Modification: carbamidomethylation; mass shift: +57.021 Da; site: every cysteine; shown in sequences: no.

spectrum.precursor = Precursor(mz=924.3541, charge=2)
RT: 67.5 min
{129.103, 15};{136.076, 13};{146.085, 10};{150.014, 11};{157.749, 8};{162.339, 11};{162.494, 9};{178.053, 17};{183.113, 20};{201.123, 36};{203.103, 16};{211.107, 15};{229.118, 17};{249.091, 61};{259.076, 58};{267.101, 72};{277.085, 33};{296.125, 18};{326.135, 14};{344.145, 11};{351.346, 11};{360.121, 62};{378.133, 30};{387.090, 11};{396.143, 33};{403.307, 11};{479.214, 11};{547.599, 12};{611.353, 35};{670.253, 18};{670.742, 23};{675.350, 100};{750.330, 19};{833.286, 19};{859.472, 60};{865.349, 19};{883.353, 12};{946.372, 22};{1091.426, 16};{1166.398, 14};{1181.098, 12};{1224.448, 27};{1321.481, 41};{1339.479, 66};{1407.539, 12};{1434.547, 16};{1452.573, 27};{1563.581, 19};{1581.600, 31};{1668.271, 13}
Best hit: EVDYKDDEDDDIEM(ox)T 0.99
Modified residues: oxidation on M14
Chemical formula: C74H110N16O37S
Monoisotopic mass: 1846.6938 Da
Precursor error: -0.1 ppm
Intensity explained: 54%
Protein: Sister chromatid cohesion protein PDS5 (PDS5, Q04264)
Residues whose order the peaks leave open: E1-V2, Y4-D6, E8-D10, M14-T15
Marked peaks: y2 267.101; b11 1339.479; y2-H2O 249.091; int EM(ox)-H2O 259.076; b11-H2O 1321.481; a2 201.123; y3 396.143; int EM(ox) 277.085; b13 1581.600; y3-H2O 378.133; b12 1452.573; b10 1224.448; b6 750.330; b13-H2O 1563.581; b7 865.349; b2 229.118; b9-H2O 1091.426; b12-H2O 1434.547; y2-CH4SO 203.103; b2-H2O 211.107; b3-H2O 326.135; imm. Y 136.076; b3 344.145

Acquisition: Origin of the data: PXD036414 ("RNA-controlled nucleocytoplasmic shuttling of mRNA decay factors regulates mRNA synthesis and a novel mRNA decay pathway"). Derived from Saccharomyces cerevisiae. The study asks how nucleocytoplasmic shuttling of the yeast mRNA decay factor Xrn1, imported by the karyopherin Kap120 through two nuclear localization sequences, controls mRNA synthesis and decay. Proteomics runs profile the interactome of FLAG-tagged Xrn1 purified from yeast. Sample conditions: treatment: anti-FLAG pull-down (bait Xrn1-FLAG); extract: SDS-PAGE in-gel tryptic digest. Enzyme: trypsin. MS/MS on Q Exactive, fragmentation by HCD.